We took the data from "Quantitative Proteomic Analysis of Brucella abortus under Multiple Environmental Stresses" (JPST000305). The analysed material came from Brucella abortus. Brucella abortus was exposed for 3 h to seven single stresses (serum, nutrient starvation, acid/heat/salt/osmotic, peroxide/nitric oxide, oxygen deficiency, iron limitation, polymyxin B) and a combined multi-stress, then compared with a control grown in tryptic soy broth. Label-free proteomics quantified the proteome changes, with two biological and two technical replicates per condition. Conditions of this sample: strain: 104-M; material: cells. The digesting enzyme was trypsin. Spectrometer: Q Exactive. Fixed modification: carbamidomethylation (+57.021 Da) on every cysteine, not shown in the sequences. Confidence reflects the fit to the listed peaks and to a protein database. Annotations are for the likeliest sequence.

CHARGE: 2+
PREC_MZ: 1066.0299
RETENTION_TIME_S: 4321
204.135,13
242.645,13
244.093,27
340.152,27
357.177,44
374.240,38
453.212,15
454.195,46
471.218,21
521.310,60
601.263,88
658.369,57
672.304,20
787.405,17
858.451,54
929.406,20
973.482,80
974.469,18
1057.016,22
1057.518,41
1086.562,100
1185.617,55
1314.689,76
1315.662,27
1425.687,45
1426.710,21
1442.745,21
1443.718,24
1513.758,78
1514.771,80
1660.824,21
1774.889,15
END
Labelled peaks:
- y2+, 204.135
- y4+, 374.240
- y5+, 521.310
- y6+, 658.369
- y7+, 787.405
- y8+, 858.451
- y9+, 973.482
- y10+, 1086.562
- y11+, 1185.617
- y12+, 1314.689
- y13+, 1442.745
- y14+, 1513.758
- y15+, 1660.824
- y16+, 1774.889
- b2+, 244.093
- b3+, 357.177
- b4+, 471.218
- y13-NH3+, 1425.687
- b3-NH3+, 340.152
- b4-H2O+, 453.212
- b4-NH3+, 454.195
- b5-NH3+, 601.263
- b6-NH3+, 672.304
- b8-NH3+, 929.406
- parent-H2O++, 1057.016
- parent-NH3++, 1057.518
- y14+ isotope, 1514.771
First choice: QDLNFAQEVLDAEHFGLGK, 0.99
Modified residues: none
Elemental formula: C95H143N25O31
Calculated mass: 2130.0382 Da
Share of listed intensity explained: 92%
Backbone bonds with an ion: 15 of 18
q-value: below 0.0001
Taxon: Brucella abortus
Measured neutral mass: 2130.045 Da